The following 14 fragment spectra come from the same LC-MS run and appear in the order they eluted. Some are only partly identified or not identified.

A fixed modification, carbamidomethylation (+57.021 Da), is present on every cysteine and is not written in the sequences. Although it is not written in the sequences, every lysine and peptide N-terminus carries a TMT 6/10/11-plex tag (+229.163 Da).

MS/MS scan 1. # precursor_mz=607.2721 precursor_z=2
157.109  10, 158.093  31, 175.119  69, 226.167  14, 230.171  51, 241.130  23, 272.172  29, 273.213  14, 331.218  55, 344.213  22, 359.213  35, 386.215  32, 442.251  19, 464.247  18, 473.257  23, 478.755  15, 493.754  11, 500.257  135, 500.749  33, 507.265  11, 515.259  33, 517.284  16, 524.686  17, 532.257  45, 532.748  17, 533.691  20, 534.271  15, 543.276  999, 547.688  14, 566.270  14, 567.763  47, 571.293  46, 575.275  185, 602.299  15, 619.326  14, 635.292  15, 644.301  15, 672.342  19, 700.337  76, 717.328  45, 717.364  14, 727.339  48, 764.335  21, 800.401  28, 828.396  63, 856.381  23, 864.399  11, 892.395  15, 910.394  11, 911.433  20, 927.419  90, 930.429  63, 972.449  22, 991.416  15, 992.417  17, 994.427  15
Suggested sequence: EM(+15.99)EEQM(+15.99)R [very likely]
Protein: Splicing factor, proline- and glutamine-rich (SFPQ, P23246)
Neutral mass: 1212.530 Da
Stretches of unproven order: M2-E3
Fragment annotation:
| m/z | ion |
|---|---|
| 175.119 | y1 +R |
| 359.213 | b1 +E |
| 635.292 | b3 +M(+15.99)E |
| 764.335 | b4 +E |
| 892.395 | b5 +Q |
| 157.109 | y1-H2O |
| 158.093 | y1-NH3 |
| 386.215 | y3-CH4SO |
| 515.259 | y4-CH4SO |
| 644.301 | y5-CH4SO |
| 442.251 | b2-CH4SO |
| 571.293 | b3-CH4SO |
| 700.337 | b4-CH4SO |
| 828.396 | b5-CH4SO |
| 331.218 | a1 |
| 864.399 | a5 |
| 575.275 | precursor-CH4SO++ |
| 230.171 | cleaved tag |

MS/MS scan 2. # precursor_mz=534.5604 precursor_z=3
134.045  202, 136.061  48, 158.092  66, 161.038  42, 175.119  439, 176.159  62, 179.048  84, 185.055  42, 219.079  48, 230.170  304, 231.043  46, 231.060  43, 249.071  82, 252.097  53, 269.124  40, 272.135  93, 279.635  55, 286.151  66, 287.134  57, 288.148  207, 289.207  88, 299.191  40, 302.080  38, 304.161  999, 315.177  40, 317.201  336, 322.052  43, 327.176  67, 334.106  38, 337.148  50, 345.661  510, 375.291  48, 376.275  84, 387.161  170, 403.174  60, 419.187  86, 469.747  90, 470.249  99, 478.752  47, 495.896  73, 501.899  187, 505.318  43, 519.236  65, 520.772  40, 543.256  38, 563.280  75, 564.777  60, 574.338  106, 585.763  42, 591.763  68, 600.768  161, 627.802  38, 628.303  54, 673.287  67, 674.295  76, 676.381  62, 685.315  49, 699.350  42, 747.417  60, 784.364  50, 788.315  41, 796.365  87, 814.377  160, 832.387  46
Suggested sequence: SPS(+79.97)SEDDRDER [toss-up]; else SPSS(+79.97)EDDRDER [toss-up]; else S(+79.97)PSSEDDRDER [long shot]
Same sequence; the site is what is uncertain.
Protein: Katanin p80 WD40 repeat-containing subunit B1 (KATNB1, Q9BVA0)
Neutral mass: 1600.659 Da
Fragment annotation for the first candidate:
| m/z | ion |
|---|---|
| 175.119 | y1 +R |
| 304.161 | y2 +E |
| 419.187 | y3 +D |
| 288.148 | y4++ +R |
| 345.661 | y5++ +D |
| 403.174 | y6++ +D |
| 317.201 | b1 +S |
| 158.092 | y1-NH3 |
| 286.151 | y2-H2O |
| 287.134 | y2-NH3 |
| 279.635 | y4-NH3++ |
| 673.287 | y5-NH3 |
| 337.148 | y5-NH3++ |
| 788.315 | y6-NH3 |
| 699.350 | b5-H3PO4 |
| 814.377 | b6-H3PO4 |
| 543.256 | b8-H3PO4++ |
| 600.768 | b9-H3PO4++ |
| 289.207 | a1 |
| 501.899 | precursor-H3PO4+++ |
| 231.060 | int(DD) |
| 272.135 | int(DR) |
| 387.161 | int(DDR) |
| 230.170 | cleaved tag |

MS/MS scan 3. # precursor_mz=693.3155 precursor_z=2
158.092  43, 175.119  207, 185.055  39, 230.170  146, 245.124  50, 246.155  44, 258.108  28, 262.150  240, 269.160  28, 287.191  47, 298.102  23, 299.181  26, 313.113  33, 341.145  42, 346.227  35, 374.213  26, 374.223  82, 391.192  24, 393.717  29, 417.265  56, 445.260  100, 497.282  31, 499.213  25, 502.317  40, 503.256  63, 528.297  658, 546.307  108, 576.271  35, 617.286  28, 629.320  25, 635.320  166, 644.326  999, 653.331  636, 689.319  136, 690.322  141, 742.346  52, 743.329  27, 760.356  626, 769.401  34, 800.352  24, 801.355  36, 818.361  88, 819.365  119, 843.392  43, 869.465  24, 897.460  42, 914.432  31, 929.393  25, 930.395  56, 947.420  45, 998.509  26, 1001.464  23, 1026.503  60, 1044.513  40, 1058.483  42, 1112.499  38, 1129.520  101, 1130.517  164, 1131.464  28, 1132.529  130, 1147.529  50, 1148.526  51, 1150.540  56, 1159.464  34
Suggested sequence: GSAT(+79.97)PSGQESR [near certain]
Protein: Chromobox protein homolog 2 (CBX2, Q14781)
Neutral mass: 1384.616 Da
Stretches of unproven order: P5-S6, G7-Q8
Fragment annotation:
| m/z | ion |
|---|---|
| 175.119 | y1 +R |
| 262.150 | y2 +S |
| 391.192 | y3 +E |
| 576.271 | y5 +GQ |
| 760.356 | y7 +PS |
| 287.191 | b1 +G |
| 374.223 | b2 +S |
| 445.260 | b3 +A |
| 158.092 | y1-NH3 |
| 245.124 | y2-NH3 |
| 742.346 | y7-H2O |
| 743.329 | y7-NH3 |
| 843.392 | y8-H3PO4 |
| 914.432 | y9-H3PO4 |
| 1001.464 | y10-H3PO4 |
| 528.297 | b4-H3PO4 |
| 769.401 | b7-H3PO4 |
| 897.460 | b8-H3PO4 |
| 1026.503 | b9-H3PO4 |
| 346.227 | a2 |
| 417.265 | a3 |
| 644.326 | precursor-H3PO4++ |
| 258.108 | int(QE) |
| 499.213 | int(PSGQE) |
| 230.170 | cleaved tag |

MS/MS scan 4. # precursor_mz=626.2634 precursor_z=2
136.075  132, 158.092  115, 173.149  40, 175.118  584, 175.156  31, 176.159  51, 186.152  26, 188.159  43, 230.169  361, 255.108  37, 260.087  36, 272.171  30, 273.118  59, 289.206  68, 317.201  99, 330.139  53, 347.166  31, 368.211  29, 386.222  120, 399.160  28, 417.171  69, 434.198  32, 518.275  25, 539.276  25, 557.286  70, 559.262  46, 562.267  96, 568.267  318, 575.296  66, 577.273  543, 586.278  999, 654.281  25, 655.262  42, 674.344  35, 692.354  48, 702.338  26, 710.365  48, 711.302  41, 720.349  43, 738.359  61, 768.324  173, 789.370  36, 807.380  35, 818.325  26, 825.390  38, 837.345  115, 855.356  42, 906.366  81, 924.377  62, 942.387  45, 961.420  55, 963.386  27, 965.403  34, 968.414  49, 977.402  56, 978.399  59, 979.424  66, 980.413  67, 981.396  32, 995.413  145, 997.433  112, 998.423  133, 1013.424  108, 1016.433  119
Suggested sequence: SS(+79.97)GGGYSGDR [very likely]; else S(+79.97)SGGGYSGDR [long shot]
Same sequence; the site is what is uncertain.
Protein: TATA-binding protein-associated factor 2N (TAF15, Q92804)
Neutral mass: 1250.512 Da
Stretches of unproven order: G8-D9
Fragment annotation for the first candidate:
| m/z | ion |
|---|---|
| 175.118 | y1 +R |
| 347.166 | y3 +GD |
| 434.198 | y4 +S |
| 654.281 | y6 +GY |
| 711.302 | y7 +G |
| 768.324 | y8 +G |
| 317.201 | b1 +S |
| 655.262 | b5 |
| 818.325 | b6 +Y |
| 158.092 | y1-NH3 |
| 273.118 | y2-NH3 |
| 330.139 | y3-NH3 |
| 417.171 | y4-NH3 |
| 837.345 | y9-H3PO4 |
| 386.222 | b2-H3PO4 |
| 557.286 | b5-H3PO4 |
| 720.349 | b6-H3PO4 |
| 807.380 | b7-H3PO4 |
| 979.424 | b9-H3PO4 |
| 289.206 | a1 |
| 577.273 | precursor-H3PO4++ |
| 260.087 | int(SGD) |
| 136.075 | immonium Y |
| 230.169 | cleaved tag |

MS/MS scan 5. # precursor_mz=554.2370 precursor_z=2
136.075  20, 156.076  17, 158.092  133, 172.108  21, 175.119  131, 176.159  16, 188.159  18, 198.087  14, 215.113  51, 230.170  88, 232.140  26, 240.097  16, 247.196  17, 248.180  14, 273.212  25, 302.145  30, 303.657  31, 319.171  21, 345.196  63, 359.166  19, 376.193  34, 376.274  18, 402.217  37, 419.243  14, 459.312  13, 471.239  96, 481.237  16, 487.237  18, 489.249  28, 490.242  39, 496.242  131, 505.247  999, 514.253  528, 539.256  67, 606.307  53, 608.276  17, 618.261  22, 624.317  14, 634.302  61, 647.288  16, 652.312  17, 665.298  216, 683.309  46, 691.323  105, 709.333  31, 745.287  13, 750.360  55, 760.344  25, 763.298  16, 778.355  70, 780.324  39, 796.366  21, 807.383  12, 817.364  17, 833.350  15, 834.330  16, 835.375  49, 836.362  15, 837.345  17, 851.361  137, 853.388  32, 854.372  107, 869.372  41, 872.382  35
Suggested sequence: DGS(+79.97)YGSGR [near certain]
Protein: Serine/arginine-rich splicing factor 4 (SRSF4, Q08170)
Neutral mass: 1106.459 Da
Stretches of unproven order: none
Fragment annotation:
| m/z | ion |
|---|---|
| 175.119 | y1 +R |
| 232.140 | y2 +G |
| 319.171 | y3 +S |
| 376.193 | y4 +G |
| 539.256 | y5 +Y |
| 345.196 | b1 +D |
| 402.217 | b2 +G |
| 158.092 | y1-NH3 |
| 215.113 | y2-NH3 |
| 302.145 | y3-NH3 |
| 359.166 | y4-NH3 |
| 608.276 | y6-H3PO4 |
| 665.298 | y7-H3PO4 |
| 471.239 | b3-H3PO4 |
| 634.302 | b4-H3PO4 |
| 691.323 | b5-H3PO4 |
| 778.355 | b6-H3PO4 |
| 835.375 | b7-H3PO4 |
| 505.247 | precursor-H3PO4++ |
| 136.075 | immonium Y |
| 230.170 | cleaved tag |

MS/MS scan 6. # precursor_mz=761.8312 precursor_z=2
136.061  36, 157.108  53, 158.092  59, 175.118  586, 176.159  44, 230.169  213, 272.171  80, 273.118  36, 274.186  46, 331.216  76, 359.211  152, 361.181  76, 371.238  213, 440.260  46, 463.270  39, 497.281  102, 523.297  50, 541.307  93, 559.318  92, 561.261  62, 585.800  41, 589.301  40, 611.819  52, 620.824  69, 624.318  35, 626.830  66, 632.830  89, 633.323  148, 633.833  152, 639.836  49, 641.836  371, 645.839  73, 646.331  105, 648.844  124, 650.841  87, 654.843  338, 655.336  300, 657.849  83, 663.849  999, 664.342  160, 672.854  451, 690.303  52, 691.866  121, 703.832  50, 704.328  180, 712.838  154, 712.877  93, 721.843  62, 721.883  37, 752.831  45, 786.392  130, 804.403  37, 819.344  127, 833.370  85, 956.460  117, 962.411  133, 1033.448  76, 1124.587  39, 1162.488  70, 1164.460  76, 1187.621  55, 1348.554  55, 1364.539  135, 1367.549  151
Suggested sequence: ES(+79.97)SRDTS(+79.97)PVR [toss-up]; else ESS(+79.97)RDTS(+79.97)PVR [toss-up]; else ESSRDT(+79.97)S(+79.97)PVR [long shot]
Same sequence; the site is what is uncertain.
Protein: CLIP-associating protein 2 (CLASP2, O75122)
Neutral mass: 1521.648 Da
Fragment annotation for the first candidate:
| m/z | ion |
|---|---|
| 175.118 | y1 +R |
| 274.186 | y2 +V |
| 371.238 | y3 +P |
| 359.211 | b1 +E |
| 157.108 | y1-H2O |
| 158.092 | y1-NH3 |
| 440.260 | y4-H3PO4 |
| 541.307 | y5-H3PO4 |
| 786.392 | b5-H3PO4 |
| 331.216 | a1 |
| 712.838 | precursor-H3PO4++ |
| 230.169 | cleaved tag |

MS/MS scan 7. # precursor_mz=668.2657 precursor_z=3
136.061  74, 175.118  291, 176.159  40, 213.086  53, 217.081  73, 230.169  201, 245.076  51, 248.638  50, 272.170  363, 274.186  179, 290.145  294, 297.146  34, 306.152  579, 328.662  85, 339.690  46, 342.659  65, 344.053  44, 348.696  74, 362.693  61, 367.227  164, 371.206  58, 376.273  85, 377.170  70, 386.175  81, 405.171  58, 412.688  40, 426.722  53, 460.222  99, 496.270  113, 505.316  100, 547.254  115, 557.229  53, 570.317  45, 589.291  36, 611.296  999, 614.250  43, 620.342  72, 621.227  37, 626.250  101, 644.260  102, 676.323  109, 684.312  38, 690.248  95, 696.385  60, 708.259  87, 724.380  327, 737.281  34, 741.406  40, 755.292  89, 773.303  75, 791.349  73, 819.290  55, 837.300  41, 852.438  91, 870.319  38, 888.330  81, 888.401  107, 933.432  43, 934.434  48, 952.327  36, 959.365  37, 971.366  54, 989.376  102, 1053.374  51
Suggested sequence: HEDLQTDESS(+79.97)M(+15.99)DDR [likely]; else HEDLQTDES(+79.97)SM(+15.99)DDR [long shot]
Same sequence; the site is what is uncertain.
Protein: Ran-binding protein 10 (RANBP10, Q6VN20)
Neutral mass: 2001.775 Da
Fragment annotation for the first candidate:
| m/z | ion |
|---|---|
| 175.118 | y1 +R |
| 290.145 | y2 +D |
| 405.171 | y3 +D |
| 367.227 | b1 +H |
| 496.270 | b2 +E |
| 248.638 | b2++ |
| 611.296 | b3 +D |
| 306.152 | b3++ |
| 724.380 | b4 +L |
| 362.693 | b4++ |
| 852.438 | b5 +Q |
| 426.722 | b5++ |
| 621.227 | y5-H3PO4 |
| 708.259 | y6-H3PO4 |
| 837.300 | y7-H3PO4 |
| 952.327 | y8-H3PO4 |
| 1053.374 | y9-H3PO4 |
| 297.146 | b3-H2O++ |
| 696.385 | a4 |
| 217.081 | int(TD) |
| 245.076 | int(ED) |
| 230.169 | cleaved tag |

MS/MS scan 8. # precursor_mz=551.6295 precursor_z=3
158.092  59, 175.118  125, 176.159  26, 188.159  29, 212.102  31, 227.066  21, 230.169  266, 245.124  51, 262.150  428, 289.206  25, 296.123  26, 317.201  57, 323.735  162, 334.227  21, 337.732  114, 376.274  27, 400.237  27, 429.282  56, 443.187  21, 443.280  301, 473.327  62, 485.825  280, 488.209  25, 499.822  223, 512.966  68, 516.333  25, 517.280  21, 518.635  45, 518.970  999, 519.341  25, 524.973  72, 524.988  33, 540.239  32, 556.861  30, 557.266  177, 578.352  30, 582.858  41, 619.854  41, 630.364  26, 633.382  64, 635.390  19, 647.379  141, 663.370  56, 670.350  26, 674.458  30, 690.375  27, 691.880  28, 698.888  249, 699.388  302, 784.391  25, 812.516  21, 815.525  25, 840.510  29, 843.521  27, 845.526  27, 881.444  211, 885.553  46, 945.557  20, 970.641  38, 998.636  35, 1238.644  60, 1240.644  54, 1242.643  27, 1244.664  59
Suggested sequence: SKPNLPS(+79.97)ESR [near certain]
Protein: Serine/arginine-rich splicing factor 4 (SRSF4, Q08170)
Neutral mass: 1651.867 Da
Stretches of unproven order: P3-N4, P6-E8
Fragment annotation:
| m/z | ion |
|---|---|
| 175.118 | y1 +R |
| 262.150 | y2 +S |
| 317.201 | b1 +S |
| 674.458 | b2 +K |
| 337.732 | b2++ |
| 885.553 | b4 +PN |
| 443.280 | b4++ |
| 998.636 | b5 +L |
| 499.822 | b5++ |
| 158.092 | y1-NH3 |
| 245.124 | y2-NH3 |
| 557.266 | y5-H3PO4 |
| 670.350 | y6-H3PO4 |
| 784.391 | y7-H3PO4 |
| 881.444 | y8-H3PO4 |
| 619.854 | y9-H3PO4++ |
| 582.858 | b7-H3PO4++ |
| 647.379 | b8-H3PO4++ |
| 289.206 | a1 |
| 970.641 | a5 |
| 518.970 | precursor-H3PO4+++ |
| 212.102 | int(PN) |
| 230.169 | cleaved tag |

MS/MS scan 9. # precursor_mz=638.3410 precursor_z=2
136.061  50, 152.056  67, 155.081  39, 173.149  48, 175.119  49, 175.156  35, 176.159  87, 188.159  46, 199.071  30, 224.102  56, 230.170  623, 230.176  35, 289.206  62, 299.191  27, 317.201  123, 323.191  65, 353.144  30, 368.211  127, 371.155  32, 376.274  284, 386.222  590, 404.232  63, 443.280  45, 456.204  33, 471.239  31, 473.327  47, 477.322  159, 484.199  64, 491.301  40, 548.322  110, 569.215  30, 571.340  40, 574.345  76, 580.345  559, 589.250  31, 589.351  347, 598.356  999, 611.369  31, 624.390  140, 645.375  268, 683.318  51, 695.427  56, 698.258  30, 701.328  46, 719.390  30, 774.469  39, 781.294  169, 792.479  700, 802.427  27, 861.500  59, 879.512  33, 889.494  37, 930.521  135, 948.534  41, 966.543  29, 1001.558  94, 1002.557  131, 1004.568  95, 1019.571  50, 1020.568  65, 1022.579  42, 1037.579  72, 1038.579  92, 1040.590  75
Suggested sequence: SS(+79.97)PAFTK [near certain]
Protein: Ubiquitin thioesterase OTU1 (YOD1, Q5VVQ6)
Neutral mass: 1274.667 Da
Stretches of unproven order: none
Fragment annotation:
| m/z | ion |
|---|---|
| 376.274 | y1 +K |
| 477.322 | y2 +T |
| 624.390 | y3 +F |
| 695.427 | y4 +A |
| 792.479 | y5 +P |
| 317.201 | b1 +S |
| 484.199 | b2 +S(+79.97) |
| 774.469 | y5-H2O |
| 861.500 | y6-H3PO4 |
| 471.239 | y6-H2O++ |
| 386.222 | b2-H3PO4 |
| 802.427 | b6-H3PO4 |
| 289.206 | a1 |
| 456.204 | a2 |
| 589.351 | precursor-H3PO4++ |
| 230.170 | cleaved tag |

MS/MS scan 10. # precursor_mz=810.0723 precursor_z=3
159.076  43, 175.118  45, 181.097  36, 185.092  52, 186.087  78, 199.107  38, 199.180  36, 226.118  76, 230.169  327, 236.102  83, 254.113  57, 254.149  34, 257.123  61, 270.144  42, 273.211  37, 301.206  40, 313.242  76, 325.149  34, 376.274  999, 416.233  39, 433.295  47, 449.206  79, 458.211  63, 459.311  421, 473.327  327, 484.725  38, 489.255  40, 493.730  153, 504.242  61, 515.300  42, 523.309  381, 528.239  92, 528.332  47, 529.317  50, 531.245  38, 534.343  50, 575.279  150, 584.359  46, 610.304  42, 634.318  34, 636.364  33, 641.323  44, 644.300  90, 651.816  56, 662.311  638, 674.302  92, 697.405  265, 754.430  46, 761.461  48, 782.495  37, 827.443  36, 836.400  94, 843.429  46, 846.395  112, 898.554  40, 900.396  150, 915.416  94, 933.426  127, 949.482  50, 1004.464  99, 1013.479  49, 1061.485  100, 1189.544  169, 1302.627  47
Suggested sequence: NCASPSAASQLILPDS(+79.97)MK [toss-up]; else NCASPSAAS(+79.97)QLILPDSMK [long shot]
Same sequence; the site is what is uncertain.
Protein: Protein transport protein Sec24D (SEC24D, O94855)
Neutral mass: 2427.195 Da
Fragment annotation for the first candidate:
| m/z | ion |
|---|---|
| 376.274 | y1 +K |
| 504.242 | b2 +NC |
| 575.279 | b3 +A |
| 662.311 | b4 +S |
| 846.395 | b6 +PS |
| 644.300 | b4-H2O |
| 900.396 | b7-NH3 |
| 634.318 | a4 |
| 230.169 | cleaved tag |

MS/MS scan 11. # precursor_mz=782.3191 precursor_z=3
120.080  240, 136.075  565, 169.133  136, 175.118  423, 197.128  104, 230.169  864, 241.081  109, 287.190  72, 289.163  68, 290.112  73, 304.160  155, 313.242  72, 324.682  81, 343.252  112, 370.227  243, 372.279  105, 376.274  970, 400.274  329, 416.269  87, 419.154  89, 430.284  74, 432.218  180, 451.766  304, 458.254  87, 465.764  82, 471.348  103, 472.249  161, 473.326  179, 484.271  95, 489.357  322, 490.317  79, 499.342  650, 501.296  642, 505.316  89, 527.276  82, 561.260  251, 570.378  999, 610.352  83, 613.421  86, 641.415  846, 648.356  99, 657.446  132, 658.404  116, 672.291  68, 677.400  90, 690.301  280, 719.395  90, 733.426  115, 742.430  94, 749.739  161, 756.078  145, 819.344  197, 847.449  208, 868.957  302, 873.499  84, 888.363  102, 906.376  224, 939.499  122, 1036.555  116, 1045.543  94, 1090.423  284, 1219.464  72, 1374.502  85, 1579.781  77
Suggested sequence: GLVAAYS(+79.97)GES(+79.97)DSEEEQER [very likely]; else GLVAAYS(+79.97)GESDS(+79.97)EEEQER [long shot]
Same sequence; the site is what is uncertain.
Protein: RNA-binding protein 10 (RBM10, P98175)
Neutral mass: 2343.935 Da
Stretches of unproven order: Y6-D11
Fragment annotation for the first candidate:
| m/z | ion |
|---|---|
| 175.118 | y1 +R |
| 304.160 | y2 +E |
| 432.218 | y3 +Q |
| 561.260 | y4 +E |
| 690.301 | y5 +E |
| 819.344 | y6 +E |
| 906.376 | y7 +S |
| 287.190 | b1 +G |
| 400.274 | b2 +L |
| 499.342 | b3 +V |
| 570.378 | b4 +A |
| 641.415 | b5 +A |
| 672.291 | y5-H2O |
| 888.363 | y7-H2O |
| 1090.423 | y9-H3PO4 |
| 1219.464 | y10-H3PO4 |
| 873.499 | b7-H3PO4 |
| 372.279 | a2 |
| 471.348 | a3 |
| 613.421 | a5 |
| 136.075 | immonium Y |
| 230.169 | cleaved tag |

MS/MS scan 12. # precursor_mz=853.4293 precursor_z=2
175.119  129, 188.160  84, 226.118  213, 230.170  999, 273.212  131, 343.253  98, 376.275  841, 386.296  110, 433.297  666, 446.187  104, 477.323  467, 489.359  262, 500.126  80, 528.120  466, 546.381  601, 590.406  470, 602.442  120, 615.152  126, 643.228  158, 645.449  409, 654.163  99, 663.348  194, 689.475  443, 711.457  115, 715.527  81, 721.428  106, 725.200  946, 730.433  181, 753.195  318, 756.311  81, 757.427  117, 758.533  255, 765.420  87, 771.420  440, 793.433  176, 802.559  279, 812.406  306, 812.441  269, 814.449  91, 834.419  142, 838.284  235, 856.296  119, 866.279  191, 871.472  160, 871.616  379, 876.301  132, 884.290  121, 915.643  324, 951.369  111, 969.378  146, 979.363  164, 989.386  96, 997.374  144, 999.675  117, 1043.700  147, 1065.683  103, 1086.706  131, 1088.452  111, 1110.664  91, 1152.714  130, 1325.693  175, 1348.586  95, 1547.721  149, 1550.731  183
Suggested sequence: NLS(+79.97)ES(+79.97)PVITK [very likely]
Protein: Nucleosome-remodeling factor subunit BPTF (BPTF, Q12830)
Neutral mass: 1704.844 Da
Stretches of unproven order: N1-P6
Fragment annotation:
| m/z | ion |
|---|---|
| 376.275 | y1 +K |
| 477.323 | y2 +T |
| 590.406 | y3 +I |
| 689.475 | y4 +V |
| 230.170 | cleaved tag |

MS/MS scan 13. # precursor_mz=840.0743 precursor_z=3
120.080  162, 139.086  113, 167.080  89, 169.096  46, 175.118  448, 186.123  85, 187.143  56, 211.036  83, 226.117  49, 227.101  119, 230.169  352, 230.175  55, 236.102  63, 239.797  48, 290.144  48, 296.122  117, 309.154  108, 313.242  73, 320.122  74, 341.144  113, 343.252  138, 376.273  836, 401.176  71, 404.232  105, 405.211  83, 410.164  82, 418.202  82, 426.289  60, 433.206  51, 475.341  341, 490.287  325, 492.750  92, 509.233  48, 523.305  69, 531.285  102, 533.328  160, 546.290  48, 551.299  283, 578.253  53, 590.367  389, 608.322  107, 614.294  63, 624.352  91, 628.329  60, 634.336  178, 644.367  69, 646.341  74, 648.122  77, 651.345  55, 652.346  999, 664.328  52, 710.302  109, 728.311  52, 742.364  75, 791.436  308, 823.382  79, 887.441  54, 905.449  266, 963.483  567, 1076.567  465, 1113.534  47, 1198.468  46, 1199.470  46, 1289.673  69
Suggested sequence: SSFTPSS(+79.97)PENVIGDFLLQDR [likely]; else SSFTPS(+79.97)SPENVIGDFLLQDR [long shot]
Same sequence; the site is what is uncertain.
Protein: Zinc finger protein 40 (HIVEP1, P15822)
Neutral mass: 2517.201 Da
Fragment annotation for the first candidate:
| m/z | ion |
|---|---|
| 175.118 | y1 +R |
| 290.144 | y2 +D |
| 418.202 | y3 +Q |
| 531.285 | y4 +L |
| 644.367 | y5 +L |
| 791.436 | y6 +F |
| 963.483 | y8 +GD |
| 1076.567 | y9 +I |
| 1289.673 | y11 +NV |
| 404.232 | b2 +SS |
| 551.299 | b3 +F |
| 652.346 | b4 +T |
| 401.176 | y3-NH3 |
| 634.336 | b4-H2O |
| 905.449 | b7-H3PO4 |
| 523.305 | a3 |
| 624.352 | a4 |
| 227.101 | int(PE) |
| 320.122 | int(GDF) |
| 341.144 | int(PEN) |
| 433.206 | int(SFTP) |
| 120.080 | immonium F |
| 230.169 | cleaved tag |

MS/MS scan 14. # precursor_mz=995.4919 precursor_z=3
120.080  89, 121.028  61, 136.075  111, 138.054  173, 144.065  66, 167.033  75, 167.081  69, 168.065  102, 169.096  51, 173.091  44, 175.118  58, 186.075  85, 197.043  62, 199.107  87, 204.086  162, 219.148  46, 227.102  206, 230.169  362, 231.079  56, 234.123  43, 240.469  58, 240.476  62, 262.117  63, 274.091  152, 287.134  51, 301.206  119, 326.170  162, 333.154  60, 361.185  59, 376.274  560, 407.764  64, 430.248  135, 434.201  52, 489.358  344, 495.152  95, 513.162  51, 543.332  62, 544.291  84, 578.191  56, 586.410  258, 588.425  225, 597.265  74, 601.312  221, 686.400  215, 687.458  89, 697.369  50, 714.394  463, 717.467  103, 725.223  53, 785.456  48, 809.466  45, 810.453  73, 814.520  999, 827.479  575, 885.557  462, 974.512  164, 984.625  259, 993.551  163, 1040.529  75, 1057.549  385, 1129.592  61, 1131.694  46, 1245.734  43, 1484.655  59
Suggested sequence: AGNGLLMT(+79.97)PCYT(+79.97)ANFVAPEVLK [toss-up]; else AGNGLLMT(+79.97)PCY(+79.97)TANFVAPEVLK [long shot]
Same sequence; the site is what is uncertain.
Protein: Ribosomal protein S6 kinase alpha-2 (RPS6KA2, Q15349)
Neutral mass: 2983.454 Da
Fragment annotation for the first candidate:
| m/z | ion |
|---|---|
| 376.274 | y1 +K |
| 489.358 | y2 +L |
| 588.425 | y3 +V |
| 717.467 | y4 +E |
| 814.520 | y5 +P |
| 407.764 | y5++ |
| 885.557 | y6 +A |
| 984.625 | y7 +V |
| 1131.694 | y8 +F |
| 1245.734 | y9 +N |
| 301.206 | b1 +A |
| 326.170 | int(PEV) |
| 333.154 | int(ANF) |
| 361.185 | int(NFV) |
| 120.080 | immonium F |
| 136.075 | immonium Y |
| 230.169 | cleaved tag |

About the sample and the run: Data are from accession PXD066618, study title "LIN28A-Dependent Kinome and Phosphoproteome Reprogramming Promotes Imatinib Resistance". Sample species: Homo sapiens. The study compares the proteome and phosphoproteome of the K562 chronic myeloid leukemia cell line with an imatinib-resistant derivative (ImR), cultured with or without imatinib, to find mediators of tyrosine kinase inhibitor resistance. Further TMT plexes compare ImR cells with LIN28A shRNA knockdown against scrambled control, and K562 cells overexpressing LIN28A against empty vector. Each run is a high-pH fraction of one multiplexed TMT-11plex pool, so conditions are mixed within each run. The digest was prepared with trypsin. Fragmentation was carried out by HCD, with Q Exactive Plus as the instrument.